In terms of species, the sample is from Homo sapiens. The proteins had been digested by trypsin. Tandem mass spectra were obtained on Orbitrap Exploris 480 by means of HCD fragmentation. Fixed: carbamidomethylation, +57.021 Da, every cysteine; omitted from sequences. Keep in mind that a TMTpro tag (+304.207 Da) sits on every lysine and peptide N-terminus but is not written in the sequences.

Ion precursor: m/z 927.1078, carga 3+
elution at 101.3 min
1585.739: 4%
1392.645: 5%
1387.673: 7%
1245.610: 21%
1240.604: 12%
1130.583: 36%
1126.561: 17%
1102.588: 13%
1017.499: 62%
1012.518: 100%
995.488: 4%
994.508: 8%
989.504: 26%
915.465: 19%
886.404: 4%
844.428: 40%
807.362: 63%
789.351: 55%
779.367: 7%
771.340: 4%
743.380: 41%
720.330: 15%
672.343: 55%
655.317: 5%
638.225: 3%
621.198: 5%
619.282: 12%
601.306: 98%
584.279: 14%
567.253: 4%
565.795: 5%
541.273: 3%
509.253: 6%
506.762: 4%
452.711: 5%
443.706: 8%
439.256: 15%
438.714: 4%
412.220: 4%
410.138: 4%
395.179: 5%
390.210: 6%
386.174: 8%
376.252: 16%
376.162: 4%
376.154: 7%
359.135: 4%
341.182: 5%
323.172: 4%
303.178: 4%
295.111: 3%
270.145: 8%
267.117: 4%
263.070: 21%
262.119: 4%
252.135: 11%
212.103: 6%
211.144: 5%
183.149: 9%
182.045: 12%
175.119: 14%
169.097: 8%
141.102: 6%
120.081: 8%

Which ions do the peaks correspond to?
175.119 y1, 303.178 y2, 390.210 y3, 601.306 y5, 672.343 y6, 743.380 y7, 844.428 y8, 915.465 y9, 1012.518 y10, 506.762 y10^2, 1126.561 y11, 1240.604 y12, 1387.673 y13, 376.252 b1, 619.282 b2, 720.330 b3, 807.362 b4, 1017.499 b6, 1130.583 b7, 1245.610 b8, 1392.645 b9, 584.279 y5-NH3, 655.317 y6-NH3, 994.508 y10-H2O, 995.488 y10-NH3, 1585.739 y15-CH4SO, 789.351 b4-H2O, 886.404 b5-H2O, 779.367 a4, 989.504 a6, 1102.588 a7, 141.102 int(PA-CO), 169.097 int(PA), 183.149 int(PL-CO), 211.144 int(PL), 212.103 int(NP), 252.135 int(PAT-H2O), 262.119 int(FN), 263.070 int(DM[Oxidation]), 267.117 int(M[Oxidation]F-CO), 270.145 int(PAT), 295.111 int(M[Oxidation]F), 341.182 int(PATA), 376.154 int(IDM[Oxidation]), 376.162 int(FNN), 410.138 int(DM[Oxidation]F), 412.220 int(PATAA), 439.256 int(PLID), 120.081 imm(F)

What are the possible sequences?
AY[Phospho]TSPLIDM[Oxidation]FNNPATAAPNSQR
Est. probability: 99%
Lower-ranked matches: none found

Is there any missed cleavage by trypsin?
Zero.

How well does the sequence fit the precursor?
By calculation the m/z is 927.1076, which means an error of +0.2 ppm.

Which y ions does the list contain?
y1, y2, y3, y5, y6, y7, y8, y9, y10, y11, y12 and y13.